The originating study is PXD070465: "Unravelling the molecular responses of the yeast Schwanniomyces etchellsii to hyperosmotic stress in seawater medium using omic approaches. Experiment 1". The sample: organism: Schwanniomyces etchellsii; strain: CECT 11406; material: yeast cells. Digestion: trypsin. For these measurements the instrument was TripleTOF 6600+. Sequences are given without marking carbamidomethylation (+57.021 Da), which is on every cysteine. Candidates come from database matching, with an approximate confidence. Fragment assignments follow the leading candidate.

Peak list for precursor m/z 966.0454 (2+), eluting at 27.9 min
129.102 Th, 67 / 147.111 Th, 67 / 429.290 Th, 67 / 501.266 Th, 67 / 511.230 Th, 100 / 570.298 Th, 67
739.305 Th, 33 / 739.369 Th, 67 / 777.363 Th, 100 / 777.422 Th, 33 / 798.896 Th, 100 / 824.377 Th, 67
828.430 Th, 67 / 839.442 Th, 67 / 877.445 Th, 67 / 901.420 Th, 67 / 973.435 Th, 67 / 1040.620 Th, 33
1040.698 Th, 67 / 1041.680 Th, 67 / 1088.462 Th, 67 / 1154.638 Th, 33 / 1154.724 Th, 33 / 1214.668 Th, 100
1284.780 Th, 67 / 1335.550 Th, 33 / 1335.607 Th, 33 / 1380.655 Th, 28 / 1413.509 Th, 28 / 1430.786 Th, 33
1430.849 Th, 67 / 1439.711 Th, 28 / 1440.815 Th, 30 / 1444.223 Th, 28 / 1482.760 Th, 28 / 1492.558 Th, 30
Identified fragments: 147.111 is y1 +K; 1154.724 is y10; 1430.849 is y12 +FE; 501.266 is b5; 777.363 is b7 +FE; 1440.815 is b13; 129.102 is y1-H2O
Matches:
1) SGKVEFENPLILLSEKK (confidence 0.70)
2) SGKVEFENPLLLLSEKK (confidence 0.20)